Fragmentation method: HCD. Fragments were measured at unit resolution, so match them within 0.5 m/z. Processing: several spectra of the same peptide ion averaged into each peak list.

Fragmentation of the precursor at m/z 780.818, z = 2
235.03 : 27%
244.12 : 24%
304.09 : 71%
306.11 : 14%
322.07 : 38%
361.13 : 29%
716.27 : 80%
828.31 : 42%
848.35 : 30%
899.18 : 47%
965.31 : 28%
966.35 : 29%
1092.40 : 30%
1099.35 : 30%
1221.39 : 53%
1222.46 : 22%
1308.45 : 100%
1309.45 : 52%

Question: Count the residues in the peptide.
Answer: The peptide is 14 residues long.

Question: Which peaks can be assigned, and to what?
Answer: y3+ = 361.13, y8+ = 848.35, y10+ = 1092.40, y11+ = 1221.39, y12+ = 1308.45, b8+ = 899.18, b10+ = 1099.35, y2-H2O+ = 244.12, b2-H2O+ = 235.03, b3-H2O+ = 322.07, y11+ 13C = 1222.46, y12+ 13C = 1309.45

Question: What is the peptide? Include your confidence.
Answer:
- DHSEDEGEAETVDK, 99%

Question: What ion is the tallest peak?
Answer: What appears at m/z 1308.45 is y12+, namely the last 12 residues (SEDEGEAETVDK), charge 1+.

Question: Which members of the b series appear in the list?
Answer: b8 and b10.